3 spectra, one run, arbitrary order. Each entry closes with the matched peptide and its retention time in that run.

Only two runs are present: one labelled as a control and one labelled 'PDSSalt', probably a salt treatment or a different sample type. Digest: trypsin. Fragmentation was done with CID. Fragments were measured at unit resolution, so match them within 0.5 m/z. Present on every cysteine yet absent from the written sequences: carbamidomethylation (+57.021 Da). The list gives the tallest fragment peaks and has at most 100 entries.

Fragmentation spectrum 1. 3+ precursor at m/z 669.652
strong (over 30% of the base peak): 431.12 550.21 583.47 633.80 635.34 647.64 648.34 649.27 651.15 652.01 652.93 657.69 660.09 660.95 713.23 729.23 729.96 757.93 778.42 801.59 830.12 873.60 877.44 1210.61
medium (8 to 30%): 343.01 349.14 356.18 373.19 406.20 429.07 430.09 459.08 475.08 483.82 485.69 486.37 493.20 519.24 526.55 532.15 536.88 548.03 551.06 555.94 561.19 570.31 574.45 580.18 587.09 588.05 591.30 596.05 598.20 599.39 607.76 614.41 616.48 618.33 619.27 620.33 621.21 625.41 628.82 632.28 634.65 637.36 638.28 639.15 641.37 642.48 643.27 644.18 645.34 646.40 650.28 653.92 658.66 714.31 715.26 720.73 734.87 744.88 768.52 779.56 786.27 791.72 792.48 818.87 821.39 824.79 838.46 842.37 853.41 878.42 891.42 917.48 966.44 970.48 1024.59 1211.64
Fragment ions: [(349.14, "y3+"), (406.20, "y4+"), (493.20, "y5+"), (550.21, "y6+"), (713.23, "y7+"), (842.37, "y8+"), (970.48, "y10+"), (485.69, "y10++"), (853.41, "b8+"), (966.44, "b9+"), (483.82, "b9++"), (519.24, "b10++"), (548.03, "b11++"), (583.47, "b12++"), (647.64, "b13++"), (729.23, "b14++"), (757.93, "b15++"), (801.59, "b16++"), (830.12, "b17++"), (873.60, "b18++"), (551.06, "y6+ 13C"), (714.31, "y7+ 13C")]
Putative peptide: SEGHDTIILAGAEYGSGSSR (prob. 99%)
tR = 43.5 min

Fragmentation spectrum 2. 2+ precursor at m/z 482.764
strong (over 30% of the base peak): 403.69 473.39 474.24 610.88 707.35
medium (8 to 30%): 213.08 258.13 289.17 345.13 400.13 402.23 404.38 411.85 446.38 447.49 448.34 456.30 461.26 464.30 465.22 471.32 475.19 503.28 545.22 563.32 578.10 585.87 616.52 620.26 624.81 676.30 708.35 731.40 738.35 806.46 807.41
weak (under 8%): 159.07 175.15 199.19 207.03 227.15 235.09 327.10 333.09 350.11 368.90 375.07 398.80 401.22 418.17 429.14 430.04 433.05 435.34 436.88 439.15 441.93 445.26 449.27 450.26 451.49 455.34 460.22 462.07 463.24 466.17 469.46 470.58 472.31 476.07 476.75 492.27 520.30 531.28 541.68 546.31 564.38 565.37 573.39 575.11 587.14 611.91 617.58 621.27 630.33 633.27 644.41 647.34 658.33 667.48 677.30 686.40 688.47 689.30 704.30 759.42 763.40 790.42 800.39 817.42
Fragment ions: [(175.15, "y1+"), (289.17, "y2+"), (402.23, "y3+"), (473.39, "y4+"), (620.26, "y5+"), (707.35, "y6+"), (806.46, "y7+"), (403.69, "y7++"), (159.07, "b2+"), (258.13, "b3+"), (345.13, "b4+"), (492.27, "b5+"), (563.32, "b6+"), (676.30, "b7+"), (790.42, "b8+"), (545.22, "b6-H2O+"), (658.33, "b7-H2O+"), (564.38, "b6+ 13C"), (621.27, "y5+ 13C"), (677.30, "b7+ 13C"), (708.35, "y6+ 13C"), (807.41, "y7+ 13C")]
Putative peptide: SAVSFALNR (prob. 99%)
tR = 41.5 min

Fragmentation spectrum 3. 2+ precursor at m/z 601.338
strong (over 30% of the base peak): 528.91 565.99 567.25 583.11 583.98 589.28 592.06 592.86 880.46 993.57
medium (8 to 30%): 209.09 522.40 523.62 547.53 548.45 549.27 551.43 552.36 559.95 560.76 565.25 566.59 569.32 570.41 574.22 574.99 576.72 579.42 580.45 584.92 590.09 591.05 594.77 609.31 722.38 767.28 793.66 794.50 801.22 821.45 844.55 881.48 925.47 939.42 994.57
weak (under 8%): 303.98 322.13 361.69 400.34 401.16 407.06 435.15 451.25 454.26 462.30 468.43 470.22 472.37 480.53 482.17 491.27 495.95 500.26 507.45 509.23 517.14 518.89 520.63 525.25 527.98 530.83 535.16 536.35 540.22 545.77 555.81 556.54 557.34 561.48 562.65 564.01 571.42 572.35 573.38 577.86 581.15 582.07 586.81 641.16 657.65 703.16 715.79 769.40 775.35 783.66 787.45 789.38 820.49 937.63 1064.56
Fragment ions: [(451.25, "y3+"), (522.40, "y4+"), (609.31, "y5+"), (722.38, "y6+"), (880.46, "y8+"), (993.57, "y9+"), (1064.56, "y10+"), (209.09, "b2+"), (322.13, "b3+"), (775.35, "y7-H2O+"), (462.30, "b5-H2O+"), (592.06, "precursor-H2O++"), (881.48, "y8+ 13C"), (994.57, "y9+ 13C")]
Putative peptide: HALSAISAIYR (prob. 99%)
tR = 41.9 min